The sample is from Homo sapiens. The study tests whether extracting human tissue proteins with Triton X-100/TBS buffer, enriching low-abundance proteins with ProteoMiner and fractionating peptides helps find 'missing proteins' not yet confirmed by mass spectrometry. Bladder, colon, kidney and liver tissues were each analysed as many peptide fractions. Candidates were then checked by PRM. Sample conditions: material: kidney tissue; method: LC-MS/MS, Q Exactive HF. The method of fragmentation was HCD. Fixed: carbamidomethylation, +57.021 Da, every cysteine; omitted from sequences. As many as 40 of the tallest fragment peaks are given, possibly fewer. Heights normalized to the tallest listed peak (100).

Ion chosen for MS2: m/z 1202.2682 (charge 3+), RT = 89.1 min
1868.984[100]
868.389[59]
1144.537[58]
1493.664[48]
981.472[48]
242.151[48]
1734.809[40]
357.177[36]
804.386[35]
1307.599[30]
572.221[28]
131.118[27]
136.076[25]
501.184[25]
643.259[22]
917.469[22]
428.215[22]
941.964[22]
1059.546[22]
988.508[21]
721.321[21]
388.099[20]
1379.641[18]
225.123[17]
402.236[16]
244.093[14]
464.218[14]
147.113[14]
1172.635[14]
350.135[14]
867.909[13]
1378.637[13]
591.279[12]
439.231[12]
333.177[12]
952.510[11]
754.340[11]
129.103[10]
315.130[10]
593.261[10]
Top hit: (ac)-TLTQLATAWVSLATGGEKLQDAYYIFQEMADK
Estimated probability: 45%
Lower-ranked matches: TLTQLATAWVSLATGGEK(ac)LQDAYYIFQEMADK, probability 40%
Positional isomers that this scan does not fully resolve.
Organism: Homo sapiens | Observed mass: 3603.783 Da
Peaks accounted for, taking the likeliest candidate: y1-H2O at 129.103 | Imm-Y at 136.076 | y1 at 147.113 | internal QL at 242.151 | internal QD at 244.093 | internal QDA at 315.130 | y3 at 333.177 | internal DAY at 350.135 | internal LQD at 357.177 | internal LQDA at 428.215 | y4 at 464.218 | y5 at 593.261 | y6 at 721.321 | y14^2 at 867.909 | y7 at 868.389 | y8 at 981.472 | y9 at 1144.537 | y10 at 1307.599 | y11 at 1378.637 | y11 iso1 at 1379.641 | y12 at 1493.664 | y14 at 1734.809